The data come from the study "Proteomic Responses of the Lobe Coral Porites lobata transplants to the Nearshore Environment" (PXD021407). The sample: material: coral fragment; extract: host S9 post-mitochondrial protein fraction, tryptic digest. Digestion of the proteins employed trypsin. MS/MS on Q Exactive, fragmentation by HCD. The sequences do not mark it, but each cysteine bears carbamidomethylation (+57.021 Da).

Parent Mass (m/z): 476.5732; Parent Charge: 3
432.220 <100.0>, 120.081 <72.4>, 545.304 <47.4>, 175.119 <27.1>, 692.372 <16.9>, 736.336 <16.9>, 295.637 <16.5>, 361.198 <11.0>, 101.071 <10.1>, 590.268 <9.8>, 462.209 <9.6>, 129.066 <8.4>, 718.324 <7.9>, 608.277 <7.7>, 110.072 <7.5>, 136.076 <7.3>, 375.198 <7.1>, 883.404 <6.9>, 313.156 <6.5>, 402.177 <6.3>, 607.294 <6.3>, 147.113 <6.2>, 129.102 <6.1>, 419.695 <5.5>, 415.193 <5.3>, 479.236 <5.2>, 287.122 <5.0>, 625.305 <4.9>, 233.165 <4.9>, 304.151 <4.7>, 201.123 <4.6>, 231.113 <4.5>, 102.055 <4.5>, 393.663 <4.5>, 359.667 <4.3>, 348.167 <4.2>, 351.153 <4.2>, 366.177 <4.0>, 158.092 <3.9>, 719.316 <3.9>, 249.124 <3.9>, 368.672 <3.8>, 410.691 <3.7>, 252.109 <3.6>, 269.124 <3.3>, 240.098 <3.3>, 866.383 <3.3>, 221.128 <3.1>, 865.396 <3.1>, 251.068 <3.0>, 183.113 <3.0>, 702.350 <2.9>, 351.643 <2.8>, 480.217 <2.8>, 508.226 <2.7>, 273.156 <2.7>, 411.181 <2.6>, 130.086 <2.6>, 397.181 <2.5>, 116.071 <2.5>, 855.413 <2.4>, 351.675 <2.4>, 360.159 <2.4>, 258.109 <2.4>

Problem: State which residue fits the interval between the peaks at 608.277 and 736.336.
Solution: The difference is 128.059, which corresponds to glutamine (Q), residue mass 128.059.

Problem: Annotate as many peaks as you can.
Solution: 101.071 -> imm(Q); 102.055 -> a1; 110.072 -> imm(H); 120.081 -> imm(F); 129.066 -> int GA; 158.092 -> y1-NH3; 175.119 -> y1; 201.123 -> a2; 240.098 -> int GAE-H2O; 252.109 -> int HN; 258.109 -> int GAE; 273.156 -> y5(2+); 295.637 -> b5-H2O(2+); 348.167 -> b3-H2O; 359.667 -> b6-H2O(2+); 360.159 -> b6-NH3(2+); 366.177 -> b3; 368.672 -> b6(2+); 375.198 -> y3; 415.193 -> y4-NH3; 432.220 -> y4; 462.209 -> b4-H2O; 479.236 -> int VHNQ; 480.217 -> b4; 508.226 -> int HNQQ; 545.304 -> y5; 590.268 -> b5-H2O; 608.277 -> b5; 692.372 -> y6; 718.324 -> b6-H2O; 719.316 -> b6-NH3; 736.336 -> b6; 855.413 -> a7; 865.396 -> b7-H2O; 866.383 -> b7-NH3; 883.404 -> b7

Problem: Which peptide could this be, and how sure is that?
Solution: EVHNQQFLGAER, 0.99

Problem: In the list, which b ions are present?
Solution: b3, b4, b5, b6 and b7.

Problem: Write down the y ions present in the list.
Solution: y1, y3, y4, y5 and y6.